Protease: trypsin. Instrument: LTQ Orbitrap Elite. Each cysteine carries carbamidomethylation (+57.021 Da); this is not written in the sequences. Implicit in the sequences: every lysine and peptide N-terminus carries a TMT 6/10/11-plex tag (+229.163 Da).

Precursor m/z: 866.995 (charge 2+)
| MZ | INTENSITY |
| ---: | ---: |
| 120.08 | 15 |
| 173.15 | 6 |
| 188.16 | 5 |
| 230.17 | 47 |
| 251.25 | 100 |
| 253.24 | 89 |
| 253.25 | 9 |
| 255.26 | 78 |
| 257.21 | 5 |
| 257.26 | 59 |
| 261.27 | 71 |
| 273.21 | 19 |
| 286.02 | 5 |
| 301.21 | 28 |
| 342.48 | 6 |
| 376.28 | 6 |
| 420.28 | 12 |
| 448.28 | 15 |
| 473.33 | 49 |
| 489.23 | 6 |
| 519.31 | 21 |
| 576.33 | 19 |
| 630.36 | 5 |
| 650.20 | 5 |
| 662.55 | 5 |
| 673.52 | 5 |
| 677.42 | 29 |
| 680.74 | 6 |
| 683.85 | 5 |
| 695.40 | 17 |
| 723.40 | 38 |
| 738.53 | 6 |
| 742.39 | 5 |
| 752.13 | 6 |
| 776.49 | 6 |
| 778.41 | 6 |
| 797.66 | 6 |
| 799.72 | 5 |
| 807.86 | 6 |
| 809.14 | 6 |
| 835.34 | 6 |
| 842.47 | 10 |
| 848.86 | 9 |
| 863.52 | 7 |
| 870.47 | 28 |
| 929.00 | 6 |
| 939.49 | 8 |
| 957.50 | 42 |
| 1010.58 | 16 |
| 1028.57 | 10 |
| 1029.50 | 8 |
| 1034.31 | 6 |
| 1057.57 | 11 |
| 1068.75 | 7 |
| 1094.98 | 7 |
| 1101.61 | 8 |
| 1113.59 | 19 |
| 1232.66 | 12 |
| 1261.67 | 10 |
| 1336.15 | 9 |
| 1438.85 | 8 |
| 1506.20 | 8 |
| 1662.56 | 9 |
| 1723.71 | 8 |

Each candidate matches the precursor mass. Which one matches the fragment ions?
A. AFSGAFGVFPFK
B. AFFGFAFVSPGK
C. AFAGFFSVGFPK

Candidate C.

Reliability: 0.99
Ion assignments: 473.33 [y2]; 230.17 [tag ion]; 957.50 [b7]; 723.40 [b5]; 677.42 [y4]; 301.21 [b1]; 870.47 [b6]; 519.31 [b3]; 273.21 [a1]; 576.33 [b4]; 1113.59 [b9]; 695.40 [a5]; 1010.58 [y7]; 448.28 [b2]; 120.08 [Imm-F]; 420.28 [a2]; 842.47 [a6]; 939.49 [b7-H2O]; 863.52 [y6]; 376.28 [y1]; 776.49 [y5]